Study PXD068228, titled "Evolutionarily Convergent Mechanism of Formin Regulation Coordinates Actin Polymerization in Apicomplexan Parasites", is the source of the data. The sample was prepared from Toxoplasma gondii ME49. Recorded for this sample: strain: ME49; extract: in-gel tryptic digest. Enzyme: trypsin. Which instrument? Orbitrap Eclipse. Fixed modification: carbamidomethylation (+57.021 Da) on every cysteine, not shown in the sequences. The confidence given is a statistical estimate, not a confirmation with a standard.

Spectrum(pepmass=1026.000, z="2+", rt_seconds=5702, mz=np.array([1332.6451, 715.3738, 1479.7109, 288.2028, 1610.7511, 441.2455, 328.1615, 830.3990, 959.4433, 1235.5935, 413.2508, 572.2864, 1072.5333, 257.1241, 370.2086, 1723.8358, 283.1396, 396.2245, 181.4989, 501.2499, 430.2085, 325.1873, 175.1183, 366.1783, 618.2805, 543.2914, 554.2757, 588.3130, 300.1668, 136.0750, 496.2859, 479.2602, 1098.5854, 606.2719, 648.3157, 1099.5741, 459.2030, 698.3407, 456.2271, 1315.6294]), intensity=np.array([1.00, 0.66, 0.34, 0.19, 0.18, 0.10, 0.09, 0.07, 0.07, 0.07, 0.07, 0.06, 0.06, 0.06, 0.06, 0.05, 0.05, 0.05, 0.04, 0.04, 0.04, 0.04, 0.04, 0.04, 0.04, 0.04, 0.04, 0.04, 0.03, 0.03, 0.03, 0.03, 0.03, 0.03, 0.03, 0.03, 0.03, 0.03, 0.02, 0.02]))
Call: AAGGALMFPYLEDPNTDIR - very strong, 99%
PTMs: none
Chemical formula: C91H139N23O29S
Theoretical neutral mass: 2049.9830 Da
Bond coverage: 12 of 18
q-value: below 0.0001
Order taken from the database: A1-G4, P14-D17
What each peak is:
- Imm-Y, 136.08
- y1, 175.12
- b4, 257.12
- y2, 288.20
- a5, 300.17
- b5, 328.16
- a6, 413.25
- b6, 441.25
- b7-H2O, 554.28
- b7, 572.29
- internal PYLED, 618.28
- y6-NH3, 698.34
- y6, 715.37
- y7, 830.40
- y8, 959.44
- y9, 1072.53
- y10, 1235.59
- y11, 1332.65
- y12, 1479.71
- y13, 1610.75
- y14, 1723.84